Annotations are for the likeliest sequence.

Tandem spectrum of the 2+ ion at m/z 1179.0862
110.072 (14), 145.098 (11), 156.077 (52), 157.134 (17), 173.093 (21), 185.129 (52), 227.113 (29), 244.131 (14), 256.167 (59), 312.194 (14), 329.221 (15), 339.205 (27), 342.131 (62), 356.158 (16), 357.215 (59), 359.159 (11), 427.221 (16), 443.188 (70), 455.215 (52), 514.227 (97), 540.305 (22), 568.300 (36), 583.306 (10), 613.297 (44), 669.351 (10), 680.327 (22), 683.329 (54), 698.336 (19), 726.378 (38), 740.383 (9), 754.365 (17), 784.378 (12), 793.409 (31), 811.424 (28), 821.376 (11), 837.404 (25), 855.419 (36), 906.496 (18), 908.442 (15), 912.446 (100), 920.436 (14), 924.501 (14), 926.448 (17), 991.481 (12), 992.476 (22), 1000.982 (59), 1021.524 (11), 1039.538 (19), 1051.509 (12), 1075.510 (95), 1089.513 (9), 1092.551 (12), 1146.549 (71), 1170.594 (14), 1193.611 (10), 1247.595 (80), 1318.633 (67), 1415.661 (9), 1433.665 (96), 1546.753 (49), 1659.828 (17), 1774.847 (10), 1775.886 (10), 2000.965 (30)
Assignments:
* 110.072 = immonium H
* 145.098 = AT-CO internal
* 156.077 = y1
* 157.134 = a2
* 173.093 = AT internal
* 185.129 = b2
* 227.113 = y2
* 244.131 = AAT internal
* 256.167 = b3
* 329.221 = a4
* 339.205 = b4-H2O
* 342.131 = PED internal
* 356.158 = y3
* 357.215 = b4
* 359.159 = DATA internal
* 443.188 = y4
* 455.215 = PEDL internal
* 514.227 = y5
* 568.300 = PEDLL internal
* 583.306 = b6
* 613.297 = y6
* 680.327 = b7-H2O
* 683.329 = PEDLLD internal
* 698.336 = b7
* 726.378 = y7
* 793.409 = b8-H2O
* 811.424 = b8
* 855.419 = y8
* 906.496 = b9-H2O
* 912.446 = y9
* 924.501 = b9
* 1000.982 = y19^2+
* 1021.524 = b10-H2O
* 1039.538 = b10
* 1051.509 = y20^2+
* 1075.510 = y10
* 1092.551 = b11-H2O
* 1146.549 = y11
* 1193.611 = b12-H2O
* 1247.595 = y12
* 1318.633 = y13
* 1415.661 = y14-H2O
* 1433.665 = y14
* 1546.753 = y15
* 1659.828 = y16
* 1774.847 = y17
* 2000.965 = y19
Potential peptides:
* LAATPEDLLDATAYGELVASEAH (0.99)
PTMs: none
Molecular formula: C103H161N25O38
Calculated monoisotopic mass: 2356.1434 Da
Precursor error: +6.1 ppm
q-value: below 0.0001
From protein: Glycine cleavage system H protein (gcvH, Q72C58)
Observed mass: 2356.158 Da

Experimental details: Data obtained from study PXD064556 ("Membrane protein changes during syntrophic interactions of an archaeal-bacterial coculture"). Species in the dataset: Nitratidesulfovibrio vulgaris str. Hildenborough and Methanococcus maripaludis S2. Recorded for this sample: material: whole cells; medium: CCMA medium, anaerobic, 37 °C; time: stationary phase. Peptides were produced with trypsin as the protease. Fragment spectra were generated by HCD and measured on Orbitrap Exploris 480.